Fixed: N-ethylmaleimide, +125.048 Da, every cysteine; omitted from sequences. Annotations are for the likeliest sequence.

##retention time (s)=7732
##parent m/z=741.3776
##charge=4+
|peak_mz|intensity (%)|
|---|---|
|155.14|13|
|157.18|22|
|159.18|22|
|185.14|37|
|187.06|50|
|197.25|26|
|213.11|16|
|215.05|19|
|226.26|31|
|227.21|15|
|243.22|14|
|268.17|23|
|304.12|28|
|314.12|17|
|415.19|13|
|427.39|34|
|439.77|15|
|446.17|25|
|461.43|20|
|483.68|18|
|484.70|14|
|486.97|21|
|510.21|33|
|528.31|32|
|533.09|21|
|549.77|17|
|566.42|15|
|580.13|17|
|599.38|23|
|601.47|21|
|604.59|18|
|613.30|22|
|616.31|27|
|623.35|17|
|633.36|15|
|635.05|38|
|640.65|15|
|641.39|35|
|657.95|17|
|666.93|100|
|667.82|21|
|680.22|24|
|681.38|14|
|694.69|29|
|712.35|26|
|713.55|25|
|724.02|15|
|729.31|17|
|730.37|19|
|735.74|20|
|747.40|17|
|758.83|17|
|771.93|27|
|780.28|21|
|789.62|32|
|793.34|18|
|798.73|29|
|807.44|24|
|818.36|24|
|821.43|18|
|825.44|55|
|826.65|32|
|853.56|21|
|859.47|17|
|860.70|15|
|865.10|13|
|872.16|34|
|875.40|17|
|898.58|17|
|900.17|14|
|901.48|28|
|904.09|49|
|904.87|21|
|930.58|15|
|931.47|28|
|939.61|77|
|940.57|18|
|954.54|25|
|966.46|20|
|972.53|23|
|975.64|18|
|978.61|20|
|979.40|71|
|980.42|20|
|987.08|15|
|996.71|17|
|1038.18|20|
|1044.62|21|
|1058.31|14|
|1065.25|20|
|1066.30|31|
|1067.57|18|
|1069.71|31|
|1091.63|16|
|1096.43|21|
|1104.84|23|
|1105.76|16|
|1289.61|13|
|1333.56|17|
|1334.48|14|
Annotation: 304.12: y2, 680.22: y5, 793.34: y6, 979.40: y7, 666.93: y10(2+), 853.56: y13(2+), 904.09: y14(2+), 939.61: y15(2+), 1069.71: y17(2+), 215.05: b2, 528.31: b5, 641.39: b6, 825.44: b8, 972.53: b9, 268.17: b3-18, 623.35: b6-18, 954.54: b9-18, 187.06: a2, 159.18: W immonium, 681.38: y5 M+1, 980.42: y7 M+1
Possible identities:
1. LTALELIAFLATEEDPKQWLNM[+15.9949]DER (prob. 99%)
Precursor error: +0.6 ppm
Share of listed intensity explained: 32%
Backbone bonds with an ion: 13 of 24
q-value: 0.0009
Taxon: Homo sapiens
Neutral mass: 2961.481 Da
Order not fixed by the main ion series: L1-T2, A3-E5, I7-A8, E13-D15, P16-Q18, N21-D23, E24-R25

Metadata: Species listed for the study: Homo sapiens and Mus musculus. Sample details: extract: in-gel tryptic digest. Proteins were digested with trypsin. Instrument: Orbitrap Fusion Lumos (fragmentation by HCD). Low-resolution MS/MS; allow 0.5 m/z on fragment masses.